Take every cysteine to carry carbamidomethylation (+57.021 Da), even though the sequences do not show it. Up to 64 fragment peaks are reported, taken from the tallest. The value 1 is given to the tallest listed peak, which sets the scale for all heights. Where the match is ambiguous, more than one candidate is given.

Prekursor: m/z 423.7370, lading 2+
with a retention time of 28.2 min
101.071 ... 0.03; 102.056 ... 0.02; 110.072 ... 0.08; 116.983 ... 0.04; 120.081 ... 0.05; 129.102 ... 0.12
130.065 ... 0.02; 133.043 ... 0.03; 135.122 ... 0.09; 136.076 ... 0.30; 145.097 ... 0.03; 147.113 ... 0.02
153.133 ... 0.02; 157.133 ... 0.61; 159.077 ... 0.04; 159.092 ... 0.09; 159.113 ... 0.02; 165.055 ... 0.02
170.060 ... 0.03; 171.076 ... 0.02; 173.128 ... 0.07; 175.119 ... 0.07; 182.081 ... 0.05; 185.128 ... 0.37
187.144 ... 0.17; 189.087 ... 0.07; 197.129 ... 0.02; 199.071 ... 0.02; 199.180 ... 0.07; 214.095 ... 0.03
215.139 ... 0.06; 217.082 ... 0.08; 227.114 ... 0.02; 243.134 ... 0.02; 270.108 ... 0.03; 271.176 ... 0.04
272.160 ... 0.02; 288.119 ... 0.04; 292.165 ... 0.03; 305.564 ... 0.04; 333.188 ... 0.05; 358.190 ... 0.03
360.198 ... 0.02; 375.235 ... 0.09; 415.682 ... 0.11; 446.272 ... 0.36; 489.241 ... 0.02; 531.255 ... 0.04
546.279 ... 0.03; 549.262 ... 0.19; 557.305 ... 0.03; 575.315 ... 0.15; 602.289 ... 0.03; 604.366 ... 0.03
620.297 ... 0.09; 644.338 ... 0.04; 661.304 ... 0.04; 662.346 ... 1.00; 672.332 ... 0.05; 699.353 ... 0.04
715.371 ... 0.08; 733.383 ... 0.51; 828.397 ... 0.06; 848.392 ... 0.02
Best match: IASEASRL (near certain)
Calculated mass: 845.4607 Da
Precursor mass error: -1.5 ppm
Share of listed intensity explained: 60%
Bonds covered: 6 of 7
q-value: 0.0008
Precursor neutral mass: 845.459 Da
Residues whose order the peaks leave open: S6-R7
Peak annotations:
ion	m/z
Imm-E	102.056
a2	157.133
AS internal	159.077
b2	185.128
SE-CO internal	189.087
SE-H2O internal	199.071
SE internal	217.082
ASE-H2O internal	270.108
y2-NH3	271.176
b3	272.160
ASE internal	288.119
b7²⁺	358.190
y3	375.235
y4	446.272
y5-H2O	557.305
y5	575.315
y6-H2O	644.338
y6	662.346
b7	715.371
y7	733.383

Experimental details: The sample under study is from Mus musculus. Male mice were fed a heavy-lysine SILAC diet for 3-week pulses at different ages (weaning to 7 weeks, with or without a 3-week light chase; 12–15 weeks; 42–45 weeks). The study measured new protein incorporation into cartilage, bone, skin and plasma to follow proteome turnover during skeletal growth and ageing. The sample: treatment: pulsed SILAC heavy lysine diet. Protein cleavage by trypsin. The fragmentation method was HCD.